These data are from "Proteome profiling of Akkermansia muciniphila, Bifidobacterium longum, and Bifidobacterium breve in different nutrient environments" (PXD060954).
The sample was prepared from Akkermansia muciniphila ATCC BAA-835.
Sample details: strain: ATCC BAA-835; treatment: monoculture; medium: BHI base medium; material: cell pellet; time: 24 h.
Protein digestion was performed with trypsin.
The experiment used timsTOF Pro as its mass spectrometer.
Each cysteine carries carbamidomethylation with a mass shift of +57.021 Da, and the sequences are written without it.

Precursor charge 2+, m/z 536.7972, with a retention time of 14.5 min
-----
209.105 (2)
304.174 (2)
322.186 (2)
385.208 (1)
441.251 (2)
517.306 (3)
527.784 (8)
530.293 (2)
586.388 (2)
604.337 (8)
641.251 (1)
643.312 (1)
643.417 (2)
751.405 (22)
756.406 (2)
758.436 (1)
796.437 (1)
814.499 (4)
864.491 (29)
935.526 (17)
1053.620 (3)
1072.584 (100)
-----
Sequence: HALFSSLAAR
How sure: 99%
Mods: none
Formula: C48H77N15O13
Monoisotopic mass: 1071.5825 Da
Error: -2.5 ppm
Intensity explained: 91%
Bonds covered: 7 of 9
Observed mass: 1071.580 Da
Explained peaks: 209.105: b2 | 304.174: b3-H2O | 322.186: b3 | 517.306: y5 | 527.784: p-H2O²⁺ | 604.337: y6 | 643.312: b6 | 751.405: y7 | 756.406: b7 | 864.491: y8 | 935.526: y9 | 1072.584: p